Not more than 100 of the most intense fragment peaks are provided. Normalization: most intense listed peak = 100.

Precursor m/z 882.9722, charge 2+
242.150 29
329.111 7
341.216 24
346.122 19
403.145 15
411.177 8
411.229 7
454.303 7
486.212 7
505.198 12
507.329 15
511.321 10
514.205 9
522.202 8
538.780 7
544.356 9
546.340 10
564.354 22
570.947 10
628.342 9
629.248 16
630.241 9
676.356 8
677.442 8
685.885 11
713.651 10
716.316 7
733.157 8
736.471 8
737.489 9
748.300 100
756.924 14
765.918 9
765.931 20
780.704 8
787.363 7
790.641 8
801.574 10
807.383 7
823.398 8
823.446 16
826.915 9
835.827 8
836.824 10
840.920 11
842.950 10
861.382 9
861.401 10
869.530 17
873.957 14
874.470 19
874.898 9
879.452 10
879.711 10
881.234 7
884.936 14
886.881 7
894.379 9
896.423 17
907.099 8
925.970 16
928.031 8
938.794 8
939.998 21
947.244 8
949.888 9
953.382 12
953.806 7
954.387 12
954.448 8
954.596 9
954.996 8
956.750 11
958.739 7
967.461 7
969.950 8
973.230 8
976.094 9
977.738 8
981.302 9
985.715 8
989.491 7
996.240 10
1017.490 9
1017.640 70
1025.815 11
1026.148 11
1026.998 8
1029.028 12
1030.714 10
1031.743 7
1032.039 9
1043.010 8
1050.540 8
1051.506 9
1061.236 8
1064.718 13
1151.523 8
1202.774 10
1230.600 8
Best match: LQVLGPKPALPEGTEDT
Confidence: 99%
Modifications: none | Chemical formula: C78H129N19O27 | Calculated monoisotopic mass: 1763.9305 Da | Error: -0.4 ppm | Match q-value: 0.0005 | Protein: Gelsolin (Gsn, P13020) | Protein positions: 269-285 | Precursor neutral mass: 1763.930 Da
Peak identities: y7 (748.300), b10 (1017.640), b2 (242.150), b3 (341.216), b15^2+ (765.931), prec-17^2+ (874.470), y3-18 (346.122), b16^2+ (823.446), internal GTED (403.145), internal PKPAL (507.329), b15-18^2+ (756.924), prec-18^2+ (873.957), b5 (511.321), y8 (861.382), y5 (522.202), b7 (736.471), b4 (454.303)

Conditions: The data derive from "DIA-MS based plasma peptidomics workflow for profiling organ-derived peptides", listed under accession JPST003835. Species sampled: Mus musculus. Proteolytic digestion was not part of the sample preparation. Acquisition was done on timsTOF HT.